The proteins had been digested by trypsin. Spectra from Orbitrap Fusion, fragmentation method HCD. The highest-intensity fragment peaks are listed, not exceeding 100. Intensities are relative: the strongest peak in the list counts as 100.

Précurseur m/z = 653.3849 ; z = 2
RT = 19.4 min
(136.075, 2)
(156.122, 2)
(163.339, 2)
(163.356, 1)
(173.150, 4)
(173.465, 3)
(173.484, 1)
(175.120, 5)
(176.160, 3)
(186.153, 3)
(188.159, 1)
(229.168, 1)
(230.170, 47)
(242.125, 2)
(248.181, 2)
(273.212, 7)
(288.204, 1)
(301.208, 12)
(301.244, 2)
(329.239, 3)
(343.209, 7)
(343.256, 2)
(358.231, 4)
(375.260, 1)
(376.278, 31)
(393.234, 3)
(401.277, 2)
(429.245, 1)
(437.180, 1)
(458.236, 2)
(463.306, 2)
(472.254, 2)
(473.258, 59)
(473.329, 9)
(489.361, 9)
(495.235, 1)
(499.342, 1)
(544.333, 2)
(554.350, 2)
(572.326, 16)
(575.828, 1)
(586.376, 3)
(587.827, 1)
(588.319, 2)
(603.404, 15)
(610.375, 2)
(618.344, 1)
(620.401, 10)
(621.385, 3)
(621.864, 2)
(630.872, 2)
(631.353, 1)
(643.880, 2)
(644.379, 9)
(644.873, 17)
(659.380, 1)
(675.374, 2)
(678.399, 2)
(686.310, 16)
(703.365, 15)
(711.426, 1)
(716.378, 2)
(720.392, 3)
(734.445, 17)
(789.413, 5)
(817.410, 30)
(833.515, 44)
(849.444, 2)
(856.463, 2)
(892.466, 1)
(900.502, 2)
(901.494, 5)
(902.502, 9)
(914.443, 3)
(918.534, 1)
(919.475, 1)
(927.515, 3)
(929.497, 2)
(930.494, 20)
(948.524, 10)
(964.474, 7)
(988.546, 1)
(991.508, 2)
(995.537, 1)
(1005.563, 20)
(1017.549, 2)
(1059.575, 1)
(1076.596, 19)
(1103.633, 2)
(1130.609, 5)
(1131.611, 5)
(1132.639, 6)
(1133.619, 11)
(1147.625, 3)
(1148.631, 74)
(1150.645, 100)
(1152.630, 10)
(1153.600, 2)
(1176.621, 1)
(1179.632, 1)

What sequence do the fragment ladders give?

Taking the precursor at m/z 653.3849 with its charge of 2+, we get a neutral mass of 1304.755 Da.

y ladder (C-terminus first), start = water + proton (19.018):
y1 376.278: +357.260 = K(+229.16)
y2 489.361: +113.083 = L/I
y3 603.404: +114.043 = N
y4 734.445: +131.041 = M
y5 833.515: +99.070 = V
y7 1005.563: +172.048 = perhaps D + G (order unknown)
Difference between MH+ and the last y ion: 300.20 = A with the terminal +229.16

b ladder as read from the N-terminus, with a proton (1.007) as the base:
b1 301.208: +300.201 = A with the terminal +229.16
b2 358.231: +57.023 = G
b3 473.258: +115.027 = D
b4 572.326: +99.068 = V
b5 703.365: +131.039 = M
b6 817.410: +114.045 = N
b7 930.494: +113.084 = L/I
End of the b ladder to MH+ - H2O: 357.26 = K(+229.16)

The peptide comes out as [TMT6plex]-AGDVMNIK[TMT6plex], calculated mass 1304.753 Da. Telling L from I takes more than these masses.

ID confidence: very high
Explained peaks: b3 = 473.26 | cleaved tag = 230.17 | y5 = 833.52 | y1 = 376.28 | b6 = 817.41 | b7 = 930.49 | y7 = 1005.56 | y4 = 734.45 | precursor-NH3²⁺ = 644.87 | b4 = 572.33 | y3 = 603.40 | b5 = 703.37 | b1 = 301.21 | precursor-H2O²⁺ = 644.38 | y2 = 489.36 | a7 = 902.50 | a1 = 273.21 | a6 = 789.41 | b2 = 358.23 | y3-NH3 = 586.38 | a4 = 544.33 | a5 = 675.37 | y7-NH3 = 988.55